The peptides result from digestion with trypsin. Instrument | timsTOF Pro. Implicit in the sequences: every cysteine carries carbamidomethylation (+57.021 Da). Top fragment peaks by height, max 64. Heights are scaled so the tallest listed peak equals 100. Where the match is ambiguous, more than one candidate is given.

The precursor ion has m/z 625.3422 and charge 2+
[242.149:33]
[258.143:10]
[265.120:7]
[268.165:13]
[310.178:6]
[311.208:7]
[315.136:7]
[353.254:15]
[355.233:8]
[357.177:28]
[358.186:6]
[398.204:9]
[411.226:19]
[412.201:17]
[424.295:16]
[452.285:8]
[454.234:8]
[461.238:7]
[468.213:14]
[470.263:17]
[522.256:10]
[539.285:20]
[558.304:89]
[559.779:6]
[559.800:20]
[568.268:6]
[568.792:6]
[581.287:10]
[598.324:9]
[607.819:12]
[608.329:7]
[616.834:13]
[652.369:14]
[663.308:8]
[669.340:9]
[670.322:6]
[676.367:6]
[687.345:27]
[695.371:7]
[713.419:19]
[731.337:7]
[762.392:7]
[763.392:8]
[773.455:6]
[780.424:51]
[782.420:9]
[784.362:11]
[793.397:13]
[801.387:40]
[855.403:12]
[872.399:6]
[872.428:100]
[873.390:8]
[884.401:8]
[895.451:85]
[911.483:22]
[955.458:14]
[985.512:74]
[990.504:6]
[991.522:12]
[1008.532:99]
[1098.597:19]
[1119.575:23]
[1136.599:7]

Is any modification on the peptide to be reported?
None.

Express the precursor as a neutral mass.
Take the m/z, subtract 1.00728, multiply what remains by 2, and you get 1248.670 Da.

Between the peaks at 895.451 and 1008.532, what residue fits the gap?
The two peaks differ by 113.081; this matches leucine or isoleucine (L/I), residue mass 113.084.

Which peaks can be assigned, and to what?
310.18 y2 +YK | 411.23 y3 +T | 539.29 y4 +Q | 652.37 y5 +L | 780.42 y6 +Q | 895.45 y7 +D | 1008.53 y8 +L | 1136.60 y9 +Q | 568.79 y9^2+ | 242.15 b2 +LQ | 355.23 b3 +L | 470.26 b4 +D | 598.32 b5 +Q | 522.26 y4-NH3 | 763.39 y6-NH3 | 991.52 y8-NH3 | 1119.58 y9-NH3 | 559.80 y9-H2O^2+ | 581.29 b5-NH3 | 616.83 precursor-NH3^2+ | 357.18 int(QLD)

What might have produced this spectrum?
LQLDQLQTYK
How sure: 99%
Alternative assignments: none close

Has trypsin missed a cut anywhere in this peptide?
Missed cleavages: none.

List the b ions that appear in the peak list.
b2, b3, b4 and b5.

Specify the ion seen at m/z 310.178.
m/z 310.178, ion y2, the last 2 residues (YK), charge 1+.

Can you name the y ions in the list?
y2, y3, y4, y5, y6, y7, y8 and y9.